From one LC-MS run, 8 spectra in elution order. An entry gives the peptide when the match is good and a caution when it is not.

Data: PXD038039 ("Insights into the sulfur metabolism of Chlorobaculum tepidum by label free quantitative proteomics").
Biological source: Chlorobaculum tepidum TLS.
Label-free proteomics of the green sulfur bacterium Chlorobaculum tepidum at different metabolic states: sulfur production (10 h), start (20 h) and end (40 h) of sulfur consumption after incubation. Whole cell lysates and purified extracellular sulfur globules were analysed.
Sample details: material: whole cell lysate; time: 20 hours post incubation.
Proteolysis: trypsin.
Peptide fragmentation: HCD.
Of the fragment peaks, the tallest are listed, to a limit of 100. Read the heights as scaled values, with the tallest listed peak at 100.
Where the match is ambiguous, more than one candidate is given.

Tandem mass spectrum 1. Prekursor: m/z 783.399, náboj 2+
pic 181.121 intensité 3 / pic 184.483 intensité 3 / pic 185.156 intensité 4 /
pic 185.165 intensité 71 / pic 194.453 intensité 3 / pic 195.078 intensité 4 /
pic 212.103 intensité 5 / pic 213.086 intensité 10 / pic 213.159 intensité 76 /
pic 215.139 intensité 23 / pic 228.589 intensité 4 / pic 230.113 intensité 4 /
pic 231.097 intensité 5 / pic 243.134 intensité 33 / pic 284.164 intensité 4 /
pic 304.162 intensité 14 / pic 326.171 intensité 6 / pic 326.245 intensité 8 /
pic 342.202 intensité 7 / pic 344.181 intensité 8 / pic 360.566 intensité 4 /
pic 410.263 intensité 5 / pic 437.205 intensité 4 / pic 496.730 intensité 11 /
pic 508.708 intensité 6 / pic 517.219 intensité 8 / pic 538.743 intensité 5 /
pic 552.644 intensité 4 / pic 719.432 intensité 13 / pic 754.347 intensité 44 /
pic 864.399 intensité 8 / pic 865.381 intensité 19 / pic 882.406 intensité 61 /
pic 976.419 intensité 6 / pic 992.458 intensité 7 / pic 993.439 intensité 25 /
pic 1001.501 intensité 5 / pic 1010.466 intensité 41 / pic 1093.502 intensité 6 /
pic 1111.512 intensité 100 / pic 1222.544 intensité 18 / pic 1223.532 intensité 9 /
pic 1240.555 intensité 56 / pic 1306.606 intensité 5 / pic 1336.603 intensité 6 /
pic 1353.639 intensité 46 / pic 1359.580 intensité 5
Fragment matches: 1353.639 -> y11 | 213.159 -> b2 +VL | 1306.606 -> b11 | 1336.603 -> y11-17 | 185.165 -> a2
Best candidate: VLMMAWMNLESLK, probability 60% or something else, probability 40%

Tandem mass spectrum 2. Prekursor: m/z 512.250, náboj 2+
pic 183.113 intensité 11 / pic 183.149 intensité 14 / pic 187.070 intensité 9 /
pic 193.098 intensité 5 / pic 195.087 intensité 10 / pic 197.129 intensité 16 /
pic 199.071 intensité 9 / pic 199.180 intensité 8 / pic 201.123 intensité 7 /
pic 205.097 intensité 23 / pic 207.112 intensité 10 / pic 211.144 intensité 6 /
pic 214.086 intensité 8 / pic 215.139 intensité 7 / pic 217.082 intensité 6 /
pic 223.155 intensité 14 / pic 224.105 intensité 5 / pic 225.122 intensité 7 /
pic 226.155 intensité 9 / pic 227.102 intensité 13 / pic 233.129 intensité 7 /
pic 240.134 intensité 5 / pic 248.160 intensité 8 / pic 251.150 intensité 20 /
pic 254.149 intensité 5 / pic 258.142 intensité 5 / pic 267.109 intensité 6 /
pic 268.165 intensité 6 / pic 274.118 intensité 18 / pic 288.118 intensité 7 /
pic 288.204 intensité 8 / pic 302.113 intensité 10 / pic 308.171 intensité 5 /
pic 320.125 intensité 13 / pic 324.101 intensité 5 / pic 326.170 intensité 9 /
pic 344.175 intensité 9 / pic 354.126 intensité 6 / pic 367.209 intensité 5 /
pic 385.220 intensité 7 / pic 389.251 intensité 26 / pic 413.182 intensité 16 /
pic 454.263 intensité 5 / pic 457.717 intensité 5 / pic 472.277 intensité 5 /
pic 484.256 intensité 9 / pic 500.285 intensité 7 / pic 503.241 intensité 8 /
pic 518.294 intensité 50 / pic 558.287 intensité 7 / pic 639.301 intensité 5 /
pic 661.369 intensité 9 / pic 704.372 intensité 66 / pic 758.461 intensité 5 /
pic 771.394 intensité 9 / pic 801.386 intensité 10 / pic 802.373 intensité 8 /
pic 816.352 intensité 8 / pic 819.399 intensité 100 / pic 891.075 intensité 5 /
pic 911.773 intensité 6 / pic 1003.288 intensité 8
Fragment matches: 288.204 -> y2 +IR | 389.251 -> y3 +T | 518.294 -> y4 +E | 704.372 -> y5 +W | 819.399 -> y6 +D | 205.097 -> b2 +GF | 320.125 -> b3 +D | 500.285 -> y4-18 | 344.175 -> y5-17^2 | 801.386 -> y6-18 | 802.373 -> y6-17 | 302.113 -> b3-18 | 503.241 -> parent-18^2 | 197.129 -> int TI-18 | 215.139 -> int TI
Best candidate: GFDWETIR, probability 99%
Monoisotopic mass: 1022.4821 Da
Intensity explained: 49%
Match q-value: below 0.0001
Protein: Regulatory protein RecX (recX, Q8KBK8)

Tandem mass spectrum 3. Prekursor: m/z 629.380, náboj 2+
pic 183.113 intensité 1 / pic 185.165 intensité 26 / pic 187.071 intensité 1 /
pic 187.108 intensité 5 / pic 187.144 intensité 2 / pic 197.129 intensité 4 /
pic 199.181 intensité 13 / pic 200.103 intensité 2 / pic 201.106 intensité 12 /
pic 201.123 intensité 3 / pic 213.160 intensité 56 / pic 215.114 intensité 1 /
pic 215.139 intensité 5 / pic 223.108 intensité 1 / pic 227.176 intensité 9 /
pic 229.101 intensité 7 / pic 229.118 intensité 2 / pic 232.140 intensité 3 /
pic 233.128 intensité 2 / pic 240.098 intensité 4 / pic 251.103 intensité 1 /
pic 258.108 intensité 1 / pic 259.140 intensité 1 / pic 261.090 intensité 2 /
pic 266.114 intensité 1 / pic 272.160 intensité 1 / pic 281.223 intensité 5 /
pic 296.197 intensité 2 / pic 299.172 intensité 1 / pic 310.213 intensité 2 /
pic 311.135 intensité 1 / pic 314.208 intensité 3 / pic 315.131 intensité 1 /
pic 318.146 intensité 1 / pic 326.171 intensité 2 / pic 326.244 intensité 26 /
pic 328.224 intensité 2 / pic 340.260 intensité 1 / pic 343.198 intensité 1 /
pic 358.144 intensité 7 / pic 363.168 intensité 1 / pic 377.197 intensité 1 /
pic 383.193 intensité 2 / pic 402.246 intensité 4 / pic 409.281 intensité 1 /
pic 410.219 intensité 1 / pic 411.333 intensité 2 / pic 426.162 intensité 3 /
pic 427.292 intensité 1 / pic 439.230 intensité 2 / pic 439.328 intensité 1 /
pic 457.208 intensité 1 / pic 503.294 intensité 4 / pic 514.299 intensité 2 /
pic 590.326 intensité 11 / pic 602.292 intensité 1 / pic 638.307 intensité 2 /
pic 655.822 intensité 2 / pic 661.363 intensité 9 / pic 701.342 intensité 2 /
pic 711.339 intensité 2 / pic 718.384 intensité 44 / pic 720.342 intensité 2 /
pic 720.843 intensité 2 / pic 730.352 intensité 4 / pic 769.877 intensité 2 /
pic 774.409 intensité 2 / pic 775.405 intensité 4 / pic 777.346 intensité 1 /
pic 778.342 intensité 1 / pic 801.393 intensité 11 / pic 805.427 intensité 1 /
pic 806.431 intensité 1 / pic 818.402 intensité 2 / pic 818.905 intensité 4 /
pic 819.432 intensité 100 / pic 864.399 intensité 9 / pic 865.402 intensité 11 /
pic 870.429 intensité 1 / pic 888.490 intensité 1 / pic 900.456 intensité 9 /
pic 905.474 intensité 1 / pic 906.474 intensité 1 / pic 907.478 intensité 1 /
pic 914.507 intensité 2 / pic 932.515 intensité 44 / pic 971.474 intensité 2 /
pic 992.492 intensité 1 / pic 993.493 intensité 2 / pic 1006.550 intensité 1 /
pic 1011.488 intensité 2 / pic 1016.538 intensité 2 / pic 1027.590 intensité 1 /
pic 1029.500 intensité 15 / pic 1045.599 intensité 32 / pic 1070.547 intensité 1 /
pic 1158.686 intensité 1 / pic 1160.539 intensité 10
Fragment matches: 232.140 -> y2 +GR | 402.246 -> y4 +GI | 503.294 -> y5 +T | 590.326 -> y6 +S | 661.363 -> y7 +A | 718.384 -> y8 +G | 819.432 -> y9 +T | 410.219 -> y9^2 | 932.515 -> y10 +I | 1045.599 -> y11 +L | 1158.686 -> y12 +L | 213.160 -> b2 +VL | 326.244 -> b3 +L | 439.328 -> b4 +I | 215.114 -> y2-17 | 914.507 -> y10-18 | 1027.590 -> y11-18 | 514.299 -> y11-18^2 | 185.165 -> a2 | 411.333 -> a4 | 187.144 -> int IT-28 | 197.129 -> int IT-18 | 199.181 -> int LL-28 | 215.139 -> int IT | 227.176 -> int LL | 272.160 -> int ITG | 310.213 -> int LIT-18 | 328.224 -> int LIT | 340.260 -> int LLI | 343.198 -> int ITGA
Best candidate: VLLITGASTGIGR, probability 99%
Monoisotopic mass: 1256.7452 Da
Intensity explained: 67%
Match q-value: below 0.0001
Protein: Oxidoreductase, short-chain dehydrogenase/reductase family (CT1308, Q8KCV2)
Probable second peptide in the scan: EQADYIGVPVEGPYKPEHYRY (4+, m/z 628.30): 258.108 -> b2 | 638.307 -> y4 | 777.346 -> b7 | 864.399 -> y6 | 992.492 -> y7

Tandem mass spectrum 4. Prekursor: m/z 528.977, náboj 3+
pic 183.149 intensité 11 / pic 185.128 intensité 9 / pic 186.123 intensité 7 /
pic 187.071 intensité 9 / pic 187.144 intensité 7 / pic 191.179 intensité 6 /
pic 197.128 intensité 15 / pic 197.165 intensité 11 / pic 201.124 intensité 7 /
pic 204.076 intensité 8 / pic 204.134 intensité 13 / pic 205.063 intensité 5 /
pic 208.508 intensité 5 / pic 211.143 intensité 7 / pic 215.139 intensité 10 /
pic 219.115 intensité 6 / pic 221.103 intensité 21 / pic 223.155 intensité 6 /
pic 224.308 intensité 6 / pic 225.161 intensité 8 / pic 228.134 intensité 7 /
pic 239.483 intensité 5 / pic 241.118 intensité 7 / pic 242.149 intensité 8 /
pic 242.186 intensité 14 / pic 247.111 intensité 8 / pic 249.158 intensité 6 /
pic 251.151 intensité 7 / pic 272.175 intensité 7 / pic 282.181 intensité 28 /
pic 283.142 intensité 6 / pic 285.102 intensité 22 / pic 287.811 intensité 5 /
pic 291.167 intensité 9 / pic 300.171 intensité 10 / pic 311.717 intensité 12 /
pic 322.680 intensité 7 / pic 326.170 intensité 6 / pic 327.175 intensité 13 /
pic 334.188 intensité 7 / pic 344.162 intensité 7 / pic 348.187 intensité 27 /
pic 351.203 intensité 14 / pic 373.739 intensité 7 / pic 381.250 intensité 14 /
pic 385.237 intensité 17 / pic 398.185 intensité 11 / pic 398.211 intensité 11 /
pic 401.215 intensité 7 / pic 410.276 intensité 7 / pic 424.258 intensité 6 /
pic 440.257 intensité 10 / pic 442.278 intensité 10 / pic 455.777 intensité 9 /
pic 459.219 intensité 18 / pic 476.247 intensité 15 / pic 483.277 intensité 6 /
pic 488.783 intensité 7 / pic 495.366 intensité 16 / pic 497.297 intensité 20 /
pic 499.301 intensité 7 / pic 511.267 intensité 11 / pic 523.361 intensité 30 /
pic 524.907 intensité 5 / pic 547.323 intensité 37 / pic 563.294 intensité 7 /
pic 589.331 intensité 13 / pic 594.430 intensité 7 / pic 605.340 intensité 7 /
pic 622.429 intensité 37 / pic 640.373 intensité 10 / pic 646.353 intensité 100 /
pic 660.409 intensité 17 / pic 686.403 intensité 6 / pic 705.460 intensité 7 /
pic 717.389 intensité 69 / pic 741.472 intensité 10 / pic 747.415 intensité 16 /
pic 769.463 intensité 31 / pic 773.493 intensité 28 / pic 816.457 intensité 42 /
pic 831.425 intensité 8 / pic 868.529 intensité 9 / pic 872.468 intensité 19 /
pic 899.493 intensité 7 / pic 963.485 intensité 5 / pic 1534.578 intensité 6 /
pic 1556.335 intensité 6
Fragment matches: 204.134 -> y2 +GK | 291.167 -> y3 +S | 348.187 -> y4 +G | 476.247 -> y5 +Q | 589.331 -> y6 +L | 646.353 -> y7 +G | 717.389 -> y8 +A | 816.457 -> y9 +V | 963.485 -> y10 +M[Oxidation] | 242.186 -> b2 +KI | 410.276 -> b4 +PA | 523.361 -> b5 +I | 622.429 -> b6 +V | 311.717 -> b6^2 | 769.463 -> b7 +M[Oxidation] | 385.237 -> b7^2 | 868.529 -> b8 +V | 186.123 -> y2-18 | 459.219 -> y5-17 | 899.493 -> y10-64 | 225.161 -> b2-17 | 197.128 -> b4-17^2 | 705.460 -> b7-64 | 495.366 -> a5 | 594.430 -> a6 | 741.472 -> a7 | 183.149 -> int IP-28 | 185.128 -> int AI | 211.143 -> int IP | 219.115 -> int VM[Oxidation]-28 | 228.134 -> int VAG | 242.149 -> int LQ | 247.111 -> int VM[Oxidation] | 282.181 -> int IPA | 381.250 -> int PAIV
Best candidate: KIPAIVM[Oxidation]VAGLQGSGK, probability 99%
Monoisotopic mass: 1583.9069 Da
Intensity explained: 55%
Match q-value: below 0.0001
Protein: Signal recognition particle protein (ffh, Q8KD87)
Probable second peptide in the scan: M[Oxidation]HLLPVGFK (2+, m/z 529.30): 285.102 -> b2 | 351.203 -> y3 | 398.185 -> b3 | 511.267 -> b4 | 547.323 -> y5 | 660.409 -> y6 | 773.493 -> y7

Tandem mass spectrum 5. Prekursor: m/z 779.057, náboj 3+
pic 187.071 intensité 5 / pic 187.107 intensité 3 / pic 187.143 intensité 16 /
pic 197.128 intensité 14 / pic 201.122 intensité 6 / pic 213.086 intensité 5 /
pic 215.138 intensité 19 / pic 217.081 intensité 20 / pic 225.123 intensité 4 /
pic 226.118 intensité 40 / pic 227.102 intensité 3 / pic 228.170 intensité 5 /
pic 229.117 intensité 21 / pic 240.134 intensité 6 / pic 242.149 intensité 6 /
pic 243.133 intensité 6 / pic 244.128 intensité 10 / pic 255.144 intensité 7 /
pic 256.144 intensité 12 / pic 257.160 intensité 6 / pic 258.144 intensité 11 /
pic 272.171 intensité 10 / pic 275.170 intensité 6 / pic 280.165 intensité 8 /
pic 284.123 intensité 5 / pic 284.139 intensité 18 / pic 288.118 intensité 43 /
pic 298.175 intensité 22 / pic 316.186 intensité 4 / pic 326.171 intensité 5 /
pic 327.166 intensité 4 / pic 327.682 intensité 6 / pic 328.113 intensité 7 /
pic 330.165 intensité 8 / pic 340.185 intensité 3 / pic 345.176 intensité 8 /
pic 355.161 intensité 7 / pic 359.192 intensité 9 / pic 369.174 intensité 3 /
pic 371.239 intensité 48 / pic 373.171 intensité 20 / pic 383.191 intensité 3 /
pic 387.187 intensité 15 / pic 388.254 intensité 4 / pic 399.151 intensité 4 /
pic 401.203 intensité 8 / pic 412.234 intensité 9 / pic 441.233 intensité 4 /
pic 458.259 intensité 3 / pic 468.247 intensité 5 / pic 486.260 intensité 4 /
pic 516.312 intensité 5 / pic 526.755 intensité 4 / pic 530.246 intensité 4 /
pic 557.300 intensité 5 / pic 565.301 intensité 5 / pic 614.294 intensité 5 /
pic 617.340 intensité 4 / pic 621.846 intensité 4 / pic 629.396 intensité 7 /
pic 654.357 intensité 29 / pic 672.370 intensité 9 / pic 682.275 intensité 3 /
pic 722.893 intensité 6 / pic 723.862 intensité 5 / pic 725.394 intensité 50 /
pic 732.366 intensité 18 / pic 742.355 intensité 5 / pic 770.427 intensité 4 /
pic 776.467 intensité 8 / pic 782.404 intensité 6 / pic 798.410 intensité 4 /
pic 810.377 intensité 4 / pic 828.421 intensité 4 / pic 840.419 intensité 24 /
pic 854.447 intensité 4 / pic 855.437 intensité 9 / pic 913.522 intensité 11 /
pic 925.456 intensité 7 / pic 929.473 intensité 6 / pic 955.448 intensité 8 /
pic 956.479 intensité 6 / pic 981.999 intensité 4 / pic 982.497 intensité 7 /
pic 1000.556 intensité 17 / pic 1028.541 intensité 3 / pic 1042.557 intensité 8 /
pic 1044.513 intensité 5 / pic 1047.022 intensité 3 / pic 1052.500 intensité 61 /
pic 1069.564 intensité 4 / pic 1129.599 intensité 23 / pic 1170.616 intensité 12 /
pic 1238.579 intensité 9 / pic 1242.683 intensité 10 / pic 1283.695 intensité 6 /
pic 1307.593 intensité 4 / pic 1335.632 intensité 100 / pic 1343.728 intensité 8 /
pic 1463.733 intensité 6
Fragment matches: 272.171 -> y2 +PR | 371.239 -> y3 +V | 557.300 -> y5 +AD | 654.357 -> y6 +P | 327.682 -> y6^2 | 725.394 -> y7 +A | 840.419 -> y8 +D | 955.448 -> y9 +D | 1052.500 -> y10 +P | 526.755 -> y10^2 | 1238.579 -> y11 +W | 1335.632 -> y12 +P | 1463.733 -> y13 +K | 732.366 -> y13^2 | 981.999 -> y18^2 | 244.128 -> b3 +GSV | 373.171 -> b4 +E | 486.260 -> b5 +I | 925.456 -> b18^2 | 255.144 -> y2-17 | 226.118 -> b3-18 | 355.161 -> b4-18 | 468.247 -> b5-18 | 345.176 -> a4 | 458.259 -> a5 | 187.071 -> int DA | 187.107 -> int SV | 187.143 -> int IT-28 | 197.128 -> int VP | 201.122 -> int VE-28 | 213.086 -> int PD | 215.138 -> int IT | 217.081 -> int TD | 225.123 -> int EI-18 | 228.170 -> int VK | 229.117 -> int VE | 240.134 -> int APA | 243.133 -> int EI | 256.144 -> int PW-28 | 284.123 -> int DAP | 284.139 -> int PW | 288.118 -> int TDA | 328.113 -> int PDD | 330.165 -> int ITD | 383.191 -> int PADV | 387.187 -> int TDAV | 399.151 -> int PDDA | 401.203 -> int ITDA | 412.234 -> int KPW | 982.497 -> y18^2 M+1
Best candidate: GSVEITDAVKPWPDDAPADVPR, probability 99%
Monoisotopic mass: 2334.1492 Da
Intensity explained: 70%
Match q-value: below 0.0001
Protein: Uncharacterized protein (CT0059, Q8KGA9)

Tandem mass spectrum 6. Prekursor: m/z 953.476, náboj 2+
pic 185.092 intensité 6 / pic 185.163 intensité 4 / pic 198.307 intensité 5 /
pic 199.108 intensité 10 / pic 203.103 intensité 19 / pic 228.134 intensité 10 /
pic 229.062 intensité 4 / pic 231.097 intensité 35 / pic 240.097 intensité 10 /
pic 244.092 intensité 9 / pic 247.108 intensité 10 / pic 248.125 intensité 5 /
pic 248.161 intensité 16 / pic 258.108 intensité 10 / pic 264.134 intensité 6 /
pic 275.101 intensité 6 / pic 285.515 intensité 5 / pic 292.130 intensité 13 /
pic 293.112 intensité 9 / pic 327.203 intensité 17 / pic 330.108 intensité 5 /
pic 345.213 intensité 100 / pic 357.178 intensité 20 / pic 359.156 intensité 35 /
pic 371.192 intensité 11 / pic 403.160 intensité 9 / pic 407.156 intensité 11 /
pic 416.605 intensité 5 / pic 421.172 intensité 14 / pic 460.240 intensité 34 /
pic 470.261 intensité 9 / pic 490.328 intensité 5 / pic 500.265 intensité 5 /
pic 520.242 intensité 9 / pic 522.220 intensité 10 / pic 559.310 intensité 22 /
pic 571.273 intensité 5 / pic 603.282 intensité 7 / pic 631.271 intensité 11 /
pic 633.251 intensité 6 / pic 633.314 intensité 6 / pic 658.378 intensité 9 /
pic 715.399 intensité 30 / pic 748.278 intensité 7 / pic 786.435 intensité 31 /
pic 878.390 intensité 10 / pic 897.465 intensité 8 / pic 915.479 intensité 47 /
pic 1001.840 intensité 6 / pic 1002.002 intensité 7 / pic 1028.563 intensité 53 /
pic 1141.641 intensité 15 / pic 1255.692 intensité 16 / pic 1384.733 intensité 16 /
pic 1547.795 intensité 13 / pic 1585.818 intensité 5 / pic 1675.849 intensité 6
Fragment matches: 248.161 -> y2 +TK | 345.213 -> y3 +P | 460.240 -> y4 +D | 559.310 -> y5 +V | 658.378 -> y6 +V | 715.399 -> y7 +G | 786.435 -> y8 +A | 915.479 -> y9 +E | 1028.563 -> y10 +I | 1141.641 -> y11 +L | 1255.692 -> y12 +N | 1384.733 -> y13 +E | 1547.795 -> y14 +Y | 1675.849 -> y15 +Q | 231.097 -> b2 +TE | 359.156 -> b3 +Q | 522.220 -> b4 +Y | 878.390 -> b7 +ENL | 327.203 -> y3-18 | 897.465 -> y9-18 | 633.251 -> b5-18 | 748.278 -> b6-17 | 203.103 -> a2 | 199.108 -> int PT | 228.134 -> int NL | 240.097 -> int EQ-18 | 244.092 -> int EN | 258.108 -> int EQ | 264.134 -> int QY-28 | 275.101 -> int YE-18 | 292.130 -> int QY | 293.112 -> int YE | 357.178 -> int ENL | 371.192 -> int IEAG | 403.160 -> int EQY-18 | 407.156 -> int YEN | 421.172 -> int EQY | 470.261 -> int ENLI | 520.242 -> int YENL
Best candidate: TEQYENLIEAGVVDPTK, probability 99%
Monoisotopic mass: 1904.9367 Da
Intensity explained: 87%
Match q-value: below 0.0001
Protein: Chaperonin GroEL (groEL, Q8KF02)

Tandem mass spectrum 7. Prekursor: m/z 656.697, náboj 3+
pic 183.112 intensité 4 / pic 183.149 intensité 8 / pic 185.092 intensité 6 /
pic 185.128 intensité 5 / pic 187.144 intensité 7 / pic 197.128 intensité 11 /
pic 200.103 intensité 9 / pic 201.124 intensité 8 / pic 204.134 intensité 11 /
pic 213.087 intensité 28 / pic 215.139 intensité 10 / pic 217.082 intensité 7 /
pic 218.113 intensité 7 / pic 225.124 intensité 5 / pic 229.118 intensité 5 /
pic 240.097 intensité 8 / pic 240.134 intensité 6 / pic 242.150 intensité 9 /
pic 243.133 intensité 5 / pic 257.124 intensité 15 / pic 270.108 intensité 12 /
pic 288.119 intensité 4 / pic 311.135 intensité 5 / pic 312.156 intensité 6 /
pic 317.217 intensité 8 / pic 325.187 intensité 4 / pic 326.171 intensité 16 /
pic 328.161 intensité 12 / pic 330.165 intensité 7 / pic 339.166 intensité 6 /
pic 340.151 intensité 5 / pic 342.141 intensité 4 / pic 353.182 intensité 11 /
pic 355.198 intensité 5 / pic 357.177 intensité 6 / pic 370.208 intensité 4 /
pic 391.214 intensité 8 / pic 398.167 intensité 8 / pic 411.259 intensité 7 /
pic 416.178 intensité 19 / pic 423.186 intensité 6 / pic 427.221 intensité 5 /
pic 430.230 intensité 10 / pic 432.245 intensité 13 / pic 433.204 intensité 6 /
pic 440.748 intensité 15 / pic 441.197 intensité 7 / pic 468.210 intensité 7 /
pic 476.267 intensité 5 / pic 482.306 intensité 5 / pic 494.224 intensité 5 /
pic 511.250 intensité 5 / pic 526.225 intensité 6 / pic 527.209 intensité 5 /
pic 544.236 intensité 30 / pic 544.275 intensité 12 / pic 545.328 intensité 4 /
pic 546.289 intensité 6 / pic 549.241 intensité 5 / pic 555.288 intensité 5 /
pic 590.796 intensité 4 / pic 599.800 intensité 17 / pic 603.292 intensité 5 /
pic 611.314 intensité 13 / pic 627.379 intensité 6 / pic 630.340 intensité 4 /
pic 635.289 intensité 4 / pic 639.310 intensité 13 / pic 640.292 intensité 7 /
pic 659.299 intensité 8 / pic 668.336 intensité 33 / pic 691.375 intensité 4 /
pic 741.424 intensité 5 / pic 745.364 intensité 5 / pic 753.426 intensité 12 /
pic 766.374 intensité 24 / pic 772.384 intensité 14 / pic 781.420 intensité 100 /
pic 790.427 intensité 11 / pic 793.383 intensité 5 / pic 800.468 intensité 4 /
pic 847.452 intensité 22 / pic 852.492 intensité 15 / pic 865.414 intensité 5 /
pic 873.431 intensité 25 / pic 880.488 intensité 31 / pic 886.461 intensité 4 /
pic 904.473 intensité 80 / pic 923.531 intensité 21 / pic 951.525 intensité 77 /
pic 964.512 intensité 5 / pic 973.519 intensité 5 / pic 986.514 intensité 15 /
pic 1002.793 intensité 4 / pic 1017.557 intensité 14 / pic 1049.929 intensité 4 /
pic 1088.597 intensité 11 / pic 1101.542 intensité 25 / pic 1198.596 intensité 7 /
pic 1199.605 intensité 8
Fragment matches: 204.134 -> y2 +GK | 317.217 -> y3 +L | 432.245 -> y4 +D | 545.328 -> y5 +I | 790.427 -> y8 +GST | 847.452 -> y9 +G | 904.473 -> y10 +G | 1017.557 -> y11 +I | 1088.597 -> y12 +A | 611.314 -> b5 | 668.336 -> b6 +G | 781.420 -> b7 +L | 391.214 -> b7^2 | 880.488 -> b8 +V | 440.748 -> b8^2 | 951.525 -> b9 +A | 476.267 -> b9^2 | 886.461 -> y10-18 | 240.134 -> b4-17^2 | 753.426 -> a7 | 852.492 -> a8 | 923.531 -> a9 | 242.150 -> int AIG | 270.108 -> int PDG | 312.156 -> int TID-18 | 326.171 -> int LPD | 330.165 -> int TID
Best candidate: RELPDGLVAIGGGSTIDLGK, probability 99%
Monoisotopic mass: 1967.0688 Da
Intensity explained: 48%
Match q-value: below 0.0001
Protein: Alcohol dehydrogenase, iron-containing (CT1152, Q8KDA2)

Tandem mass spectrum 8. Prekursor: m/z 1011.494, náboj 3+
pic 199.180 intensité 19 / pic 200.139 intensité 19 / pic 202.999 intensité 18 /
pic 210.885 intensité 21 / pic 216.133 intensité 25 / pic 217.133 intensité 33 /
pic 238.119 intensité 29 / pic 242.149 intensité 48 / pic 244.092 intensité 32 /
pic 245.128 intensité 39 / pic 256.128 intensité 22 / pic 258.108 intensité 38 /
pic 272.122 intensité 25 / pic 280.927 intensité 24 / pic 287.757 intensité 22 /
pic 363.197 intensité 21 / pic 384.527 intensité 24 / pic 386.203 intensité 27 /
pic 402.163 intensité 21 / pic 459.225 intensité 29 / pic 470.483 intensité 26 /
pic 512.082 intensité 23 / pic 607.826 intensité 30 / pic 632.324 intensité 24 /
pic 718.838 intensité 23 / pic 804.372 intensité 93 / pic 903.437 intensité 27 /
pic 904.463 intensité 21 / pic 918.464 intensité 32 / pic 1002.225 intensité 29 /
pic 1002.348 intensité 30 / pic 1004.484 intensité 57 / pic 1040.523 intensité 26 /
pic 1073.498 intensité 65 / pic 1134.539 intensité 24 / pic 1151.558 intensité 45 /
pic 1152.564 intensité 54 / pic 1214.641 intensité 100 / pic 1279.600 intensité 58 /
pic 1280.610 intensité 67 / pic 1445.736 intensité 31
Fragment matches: 632.324 -> y5 | 804.372 -> y7 +GD | 903.437 -> y8 +V | 1004.484 -> y9 +T | 1151.558 -> y10 +F | 242.149 -> b3 +VAA | 1279.600 -> b12 | 1134.539 -> y10-17 | 238.119 -> int PAS-18 | 256.128 -> int PAS | 272.122 -> int AAE | 1152.564 -> y10 M+1 | 1280.610 -> b12 M+1
Best candidate: VAAAEALWHSENPASFSLFTVGDEENLK, probability 90%
Monoisotopic mass: 3031.4563 Da
Intensity explained: 40%
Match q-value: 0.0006
Protein: Cytochrome d ubiquinol oxidase, subunit I (cydA, Q8KBG9)